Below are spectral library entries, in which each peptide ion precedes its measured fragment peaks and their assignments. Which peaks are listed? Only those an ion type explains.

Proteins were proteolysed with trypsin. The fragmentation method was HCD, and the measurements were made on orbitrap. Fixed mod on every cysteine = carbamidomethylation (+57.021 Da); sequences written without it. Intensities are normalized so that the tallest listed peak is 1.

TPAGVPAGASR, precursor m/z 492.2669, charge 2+
112.087 <0.01> [R-17 immonium] / 129.065 <0.01> [int(AG)] / 141.102 <0.10> [int(PA-28)] / 158.093 <0.02> [y1-17] / 169.097 <0.09> [int(PA)] / 171.112 <0.21> [a2] /
175.118 <0.09> [y1] / 199.107 <0.19> [b2] / 226.118 <0.19> [int(PAG)] / 252.133 <0.04> [b3-18] / 270.145 <0.08> [b3] / 279.653 <0.10> [y6^2+] /
297.156 <0.04> [int(PAGA)] / 299.171 <0.02> [a4] / 309.154 <0.02> [b4-18] / 325.187 <0.11> [int(PAGV)] / 327.165 <0.20> [b4] / 373.184 <0.01> [y4-17] /
390.209 <0.01> [y4] / 398.239 <0.15> [a5] / 408.223 <0.05> [b5-18] / 426.234 <0.05> [b5] / 441.743 <0.09> [y10^2+] / 461.247 <0.03> [y5] /
540.286 <0.02> [y6-18] / 541.273 <0.05> [y6-17] / 558.298 <1.00> [y6] / 714.387 <0.25> [y8] / 785.425 <0.27> [y9]
Est. probability: 99%

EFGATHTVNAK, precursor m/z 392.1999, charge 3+
120.081 <1.00> [F immonium] / 129.103 <0.34> [y1-18] / 249.124 <0.30> [a2] / 259.108 <0.32> [b2-18] / 335.190 <0.31> [y6^2+] / 385.714 <0.27> [y7^2+] /
421.233 <0.26> [y8^2+] / 449.742 <0.81> [y9^2+] / 532.314 <0.30> [y5]
Est. probability: 99%

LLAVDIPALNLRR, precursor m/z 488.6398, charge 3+
175.120 <0.14> [y1] / 199.180 <0.94> [a2] / 227.174 <0.61> [b2] / 286.140 <0.55> [int(AVD)] / 420.263 <0.65> [y7^2+] / 476.805 <0.92> [y8^2+] /
534.317 <0.21> [y9^2+] / 583.846 <0.18> [y10^2+] / 619.372 <1.00> [y11^2+] / 822.486 <0.19> [y7-17] / 839.523 <0.16> [y7]
Est. probability: 99%